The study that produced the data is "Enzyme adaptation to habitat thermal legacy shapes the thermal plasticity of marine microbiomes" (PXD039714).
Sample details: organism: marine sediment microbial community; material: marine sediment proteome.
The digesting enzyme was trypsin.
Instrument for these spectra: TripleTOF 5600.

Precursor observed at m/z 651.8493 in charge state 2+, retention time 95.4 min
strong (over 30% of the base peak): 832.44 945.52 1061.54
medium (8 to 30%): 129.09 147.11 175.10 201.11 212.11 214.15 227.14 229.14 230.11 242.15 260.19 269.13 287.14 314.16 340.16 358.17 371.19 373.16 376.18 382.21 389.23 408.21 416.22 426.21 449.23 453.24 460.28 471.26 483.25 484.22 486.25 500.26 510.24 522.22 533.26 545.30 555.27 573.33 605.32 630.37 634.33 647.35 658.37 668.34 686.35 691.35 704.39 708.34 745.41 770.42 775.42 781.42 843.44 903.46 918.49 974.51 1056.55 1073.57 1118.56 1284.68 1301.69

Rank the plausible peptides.
AGTQISDGLAELK
Confidence: confident
Not ruled out: none close

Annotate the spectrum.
[(147.11, "y(1)+"), (260.19, "y(2)+"), (460.28, "y(4)+"), (630.37, "y(6)+"), (745.41, "y(7)+"), (832.44, "y(8)+"), (945.52, "y(9)+"), (1073.57, "y(10)+"), (230.11, "b(3)+"), (358.17, "b(4)+"), (471.26, "b(5)+"), (408.21, "y(8)-NH3++"), (1056.55, "y(10)-NH3+"), (212.11, "b(3)-H2O+"), (340.16, "b(4)-H2O+"), (453.24, "b(5)-H2O+"), (371.19, "int. GLAE")]

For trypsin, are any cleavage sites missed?
None were missed.

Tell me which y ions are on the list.
y1, y2, y4, y6, y7, y8, y9 and y10.

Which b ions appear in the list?
b3, b4 and b5.

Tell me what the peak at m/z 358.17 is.
For m/z 358.17, the assignment is b(4)+: the first 4 residues (AGTQ), charge 1+.